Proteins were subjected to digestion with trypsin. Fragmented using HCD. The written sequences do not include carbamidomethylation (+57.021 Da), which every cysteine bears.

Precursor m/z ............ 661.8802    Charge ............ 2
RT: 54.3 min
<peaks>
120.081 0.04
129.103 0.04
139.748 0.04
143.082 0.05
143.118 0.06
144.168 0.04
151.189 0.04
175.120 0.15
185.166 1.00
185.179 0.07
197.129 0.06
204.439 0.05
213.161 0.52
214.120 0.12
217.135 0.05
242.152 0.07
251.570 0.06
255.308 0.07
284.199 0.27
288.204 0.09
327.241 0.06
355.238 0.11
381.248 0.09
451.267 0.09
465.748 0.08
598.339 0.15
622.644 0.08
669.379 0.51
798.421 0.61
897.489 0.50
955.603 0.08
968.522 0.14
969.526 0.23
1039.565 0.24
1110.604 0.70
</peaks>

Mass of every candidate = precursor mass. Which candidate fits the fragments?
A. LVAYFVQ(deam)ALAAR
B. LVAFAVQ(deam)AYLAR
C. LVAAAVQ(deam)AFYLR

Candidate C.

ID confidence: 99%
Identified fragments:
  175.120 y1
  288.204 y2
  451.267 y3
  598.339 y4
  669.379 y5
  798.421 y6
  897.489 y7
  968.522 y8
  1039.565 y9
  1110.604 y10
  213.161 b2
  284.199 b3
  355.238 b4
  185.166 a2
  327.241 a4
  143.082 internal AA
  214.120 internal AAA
  242.152 internal VAA
  120.081 immonium F